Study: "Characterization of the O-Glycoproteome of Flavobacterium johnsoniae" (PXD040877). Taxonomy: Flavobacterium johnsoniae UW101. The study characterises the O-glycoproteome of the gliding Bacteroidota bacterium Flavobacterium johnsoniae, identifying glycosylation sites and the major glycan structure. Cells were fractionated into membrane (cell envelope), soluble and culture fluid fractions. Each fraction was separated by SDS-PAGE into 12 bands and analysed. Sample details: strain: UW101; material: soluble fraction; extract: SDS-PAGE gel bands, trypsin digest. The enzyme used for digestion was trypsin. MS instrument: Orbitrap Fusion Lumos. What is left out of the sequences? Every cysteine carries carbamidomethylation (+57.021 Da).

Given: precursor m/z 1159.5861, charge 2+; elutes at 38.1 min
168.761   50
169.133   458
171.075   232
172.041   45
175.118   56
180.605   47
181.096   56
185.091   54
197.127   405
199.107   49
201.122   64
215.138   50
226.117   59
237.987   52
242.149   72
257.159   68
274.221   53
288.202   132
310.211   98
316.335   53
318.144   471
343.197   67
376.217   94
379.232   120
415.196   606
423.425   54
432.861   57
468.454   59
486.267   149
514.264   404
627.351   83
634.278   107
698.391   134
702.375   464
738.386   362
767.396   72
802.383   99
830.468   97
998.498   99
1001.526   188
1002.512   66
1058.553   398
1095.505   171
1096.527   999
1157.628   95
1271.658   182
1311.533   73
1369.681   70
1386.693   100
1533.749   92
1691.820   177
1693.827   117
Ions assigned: 376.22 [y3], 702.38 [y6], 830.47 [y7], 1001.53 [y9], 1058.55 [y10], 1157.63 [y11], 1271.66 [y12], 1386.69 [y13], 1533.75 [y14], 1691.82 [y16], 171.08 [b2], 318.14 [b3], 415.20 [b4], 514.26 [b5], 627.35 [b6], 257.16 [y2-H2O], 486.27 [y4-H2O], 169.13 [int(PV-CO)], 181.10 [int(PT-H2O)], 197.13 [int(PV)], 199.11 [int(PT)], 201.12 [int(IS)], 310.21 [int(PVI)]
First choice: [+26.0157]-SGFPVISAFDNVGGNKPTQTQK (probable)
Mods: an acetaldehyde adduct on the N-terminus; Intensity explained: 59%; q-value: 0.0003; Protein match: Metalloenzyme domain-containing protein (Fjoh_2225, A5FHR7); Location: 169-190; Observed mass: 2317.158 Da